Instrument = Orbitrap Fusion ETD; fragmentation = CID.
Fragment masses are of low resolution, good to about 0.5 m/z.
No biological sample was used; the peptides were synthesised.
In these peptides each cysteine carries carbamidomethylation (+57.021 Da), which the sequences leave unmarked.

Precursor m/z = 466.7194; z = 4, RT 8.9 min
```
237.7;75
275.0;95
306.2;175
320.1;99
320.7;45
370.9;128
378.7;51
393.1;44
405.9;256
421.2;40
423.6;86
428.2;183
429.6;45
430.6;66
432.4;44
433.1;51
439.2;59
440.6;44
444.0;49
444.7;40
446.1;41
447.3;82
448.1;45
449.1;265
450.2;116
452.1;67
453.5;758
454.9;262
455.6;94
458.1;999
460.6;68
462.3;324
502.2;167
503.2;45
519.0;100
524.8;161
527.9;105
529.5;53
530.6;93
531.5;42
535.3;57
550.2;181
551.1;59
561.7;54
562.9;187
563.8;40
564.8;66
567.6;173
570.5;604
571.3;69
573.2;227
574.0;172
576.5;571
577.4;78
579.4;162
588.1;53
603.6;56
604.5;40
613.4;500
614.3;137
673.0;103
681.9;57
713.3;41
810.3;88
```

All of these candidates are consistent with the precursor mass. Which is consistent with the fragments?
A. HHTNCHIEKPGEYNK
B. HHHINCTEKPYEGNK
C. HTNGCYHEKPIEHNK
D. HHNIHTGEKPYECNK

(D)
b and y ions matched to peaks: 7 for A, 10 for B, 9 for C and 19 for D.

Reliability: firm, 99%
Identified fragments:
  275.0 b2
  320.1 b5 2+
  370.9 b6 2+
  405.9 y6 2+
  421.2 y3
  454.9 b8-H2O 2+ or y11 3+
  462.3 p-H2O 4+
  502.2 b4
  503.2 b4 M+1
  519.0 b9-H2O 2+
  527.9 b9 2+
  550.2 y4
  551.1 y4 M+1
  562.9 y9 2+
  576.5 b10 2+ or y14 3+
  613.4 y10 2+
  681.9 y11 2+
  713.3 y5
  810.3 y6